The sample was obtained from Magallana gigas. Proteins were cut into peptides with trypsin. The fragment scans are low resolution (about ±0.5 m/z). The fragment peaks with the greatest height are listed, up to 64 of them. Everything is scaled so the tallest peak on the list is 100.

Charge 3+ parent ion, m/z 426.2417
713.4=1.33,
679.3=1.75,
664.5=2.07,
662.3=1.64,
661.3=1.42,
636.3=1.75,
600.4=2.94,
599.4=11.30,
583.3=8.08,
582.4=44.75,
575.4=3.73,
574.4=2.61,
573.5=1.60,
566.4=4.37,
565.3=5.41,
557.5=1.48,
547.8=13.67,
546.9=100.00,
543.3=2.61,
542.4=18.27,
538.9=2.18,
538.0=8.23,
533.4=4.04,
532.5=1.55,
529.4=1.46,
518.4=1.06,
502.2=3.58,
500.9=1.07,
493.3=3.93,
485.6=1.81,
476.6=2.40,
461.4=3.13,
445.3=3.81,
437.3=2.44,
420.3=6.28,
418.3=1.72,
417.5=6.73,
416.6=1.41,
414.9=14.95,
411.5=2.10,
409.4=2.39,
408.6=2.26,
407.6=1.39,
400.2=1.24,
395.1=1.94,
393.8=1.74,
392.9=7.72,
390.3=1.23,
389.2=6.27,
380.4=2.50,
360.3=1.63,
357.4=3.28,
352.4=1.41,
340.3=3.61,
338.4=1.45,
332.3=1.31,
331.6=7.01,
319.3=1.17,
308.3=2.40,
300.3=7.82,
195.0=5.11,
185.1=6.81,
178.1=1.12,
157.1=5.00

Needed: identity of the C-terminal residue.
That is arginine (R).

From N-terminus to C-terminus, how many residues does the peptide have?
Its length is 12 residues.

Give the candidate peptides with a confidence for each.
LAGNHPLLTGQR
Confidence: secure

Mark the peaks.
574.4 y5, 392.9 y7++, 546.9 y10++, 582.4 y11++, 185.1 b2, 493.3 b5, 538.0 y10-H2O++